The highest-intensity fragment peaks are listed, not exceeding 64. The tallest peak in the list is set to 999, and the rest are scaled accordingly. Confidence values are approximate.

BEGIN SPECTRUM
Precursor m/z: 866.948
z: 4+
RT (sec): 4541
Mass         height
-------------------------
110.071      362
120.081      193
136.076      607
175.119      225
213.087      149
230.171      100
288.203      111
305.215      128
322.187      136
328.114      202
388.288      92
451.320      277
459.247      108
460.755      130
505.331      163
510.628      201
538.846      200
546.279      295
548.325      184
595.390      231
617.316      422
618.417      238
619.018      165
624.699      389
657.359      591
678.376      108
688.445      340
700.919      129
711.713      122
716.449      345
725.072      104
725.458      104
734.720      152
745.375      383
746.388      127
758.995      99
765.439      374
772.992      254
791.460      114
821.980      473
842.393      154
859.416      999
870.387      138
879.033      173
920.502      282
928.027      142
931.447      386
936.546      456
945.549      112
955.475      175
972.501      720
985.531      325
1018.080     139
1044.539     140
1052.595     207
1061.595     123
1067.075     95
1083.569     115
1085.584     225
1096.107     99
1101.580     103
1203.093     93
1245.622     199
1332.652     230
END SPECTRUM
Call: (+304.21)-K(+304.21)RNS(+79.97)LIELPDDYSC(+57.02)LLNQASHFR, almost certain, 99%
Modifications: a TMTpro tag on the N-terminus, a TMTpro tag on K1, phosphorylation on S4 and carbamidomethylation on C14
Formula: C136[13C]14H241N38[15N]4O47PS
Theoretical neutral mass: 3463.7569 Da
Intensity explained: 72%
Backbone bonds with an ion: 16 of 22
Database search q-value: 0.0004
Protein: E3 ubiquitin-protein ligase UBR1 (UBR1, Q8IWV7)
Species: Homo sapiens
Measured neutral mass: 3463.763 Da
Order not shown by the fragments: K1-I6, P9-D10
Peak annotations:
immonium H 110.07
immonium F 120.08
immonium Y 136.08
y1 175.12
int. PD 213.09
cleaved tag 305.22
y2 322.19
int. PDD 328.11
y3 459.25
b7+++ 510.63
b4-H3PO4++ 538.85
y4 546.28
b8+++ 548.33
b5-H3PO4++ 595.39
y5 617.32
b10+++ 619.02
b11+++ 657.36
b6++ 700.92
b12+++ 711.71
b7-H3PO4++ 716.45
y6 745.38
b7++ 765.44
b8-H3PO4++ 772.99
b8++ 821.98
y7-NH3 842.39
y7 859.42
b10-H3PO4++ 879.03
b10++ 928.03
b11-H3PO4++ 936.55
y8-NH3 955.48
y8 972.50
b11++ 985.53
b12-H3PO4++ 1018.08
b13-H3PO4++ 1061.60
b12++ 1067.08
y9 1085.58
b13-H2O++ 1101.58
y10 1245.62
y11 1332.65

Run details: The sample was prepared from Homo sapiens. Experimental condition: strain: HEC-50B; material: cells; time: 12 days culture; extract: phosphopeptides (Fe-NTA enrichment); mixed conditions: wild type and MAPK14 knockout, 2D monolayer and 3D spheroid; fraction: 2. Protein digestion was performed with trypsin. Instrument: Orbitrap Exploris 480; fragmentation: HCD.